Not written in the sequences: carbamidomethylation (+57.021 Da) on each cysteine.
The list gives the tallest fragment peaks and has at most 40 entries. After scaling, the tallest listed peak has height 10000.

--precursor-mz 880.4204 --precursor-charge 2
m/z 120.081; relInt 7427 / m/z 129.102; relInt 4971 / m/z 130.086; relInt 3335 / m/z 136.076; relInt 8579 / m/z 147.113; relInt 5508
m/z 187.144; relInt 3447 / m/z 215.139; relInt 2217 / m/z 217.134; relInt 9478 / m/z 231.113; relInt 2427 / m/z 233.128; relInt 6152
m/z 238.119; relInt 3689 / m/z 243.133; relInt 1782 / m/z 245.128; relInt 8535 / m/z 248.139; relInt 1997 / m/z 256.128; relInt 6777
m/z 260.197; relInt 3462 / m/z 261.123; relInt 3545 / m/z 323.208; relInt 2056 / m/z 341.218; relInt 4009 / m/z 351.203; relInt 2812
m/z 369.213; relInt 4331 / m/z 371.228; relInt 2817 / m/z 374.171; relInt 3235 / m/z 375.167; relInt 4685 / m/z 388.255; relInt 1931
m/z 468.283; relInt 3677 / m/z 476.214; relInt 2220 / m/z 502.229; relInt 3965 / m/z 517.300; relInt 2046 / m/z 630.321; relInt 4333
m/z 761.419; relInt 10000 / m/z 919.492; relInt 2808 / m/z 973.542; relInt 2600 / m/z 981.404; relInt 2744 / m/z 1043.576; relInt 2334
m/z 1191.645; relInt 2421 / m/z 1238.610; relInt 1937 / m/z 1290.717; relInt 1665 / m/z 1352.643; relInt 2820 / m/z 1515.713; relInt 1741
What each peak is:
761.42	y6
217.13	a2
136.08	imm Y
245.13	b2
120.08	imm F
256.13	int. GTP
233.13	int. PY-CO
147.11	y1
129.10	y1-H2O
375.17	int. PYN
502.23	int. PFEQ
238.12	int. GTP-H2O
261.12	int. PY
260.20	y2
130.09	y1-NH3
374.17	int. PFE
1352.64	y11
371.23	y3-NH3
919.49	y8
981.40	b8-H2O
476.21	int. PYNT
517.30	y4
1238.61	y10
388.26	y3
1515.71	y12
Rank 1: FPYNTW(diox)GTPFEQLK
Assignment confidence: probable, 90%
Other candidates: none
PTMs: dioxidation on W6; Chemical formula: C84H114N18O24; Precursor error: +0.5 ppm; Bond coverage: 9 of 13; Observed mass: 1758.826 Da; Order taken from the database: F1-P2, T5-W6, G7-T8, P9-F10

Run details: Organisms in this study: Spodoptera frugiperda and Trichoplusia ni. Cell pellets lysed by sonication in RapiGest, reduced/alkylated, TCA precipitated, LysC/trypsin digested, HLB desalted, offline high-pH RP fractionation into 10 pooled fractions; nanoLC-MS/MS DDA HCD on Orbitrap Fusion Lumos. The sample: strain: Sf21; material: cells; extract: tryptic peptides, high pH reversed-phase prefractionated; method: MaxQuant Andromeda peak list, HCD FTMS. The enzyme used for digestion was trypsin. The peak lists were processed by MaxQuant, which moves fragments of known charge to their 1+ m/z.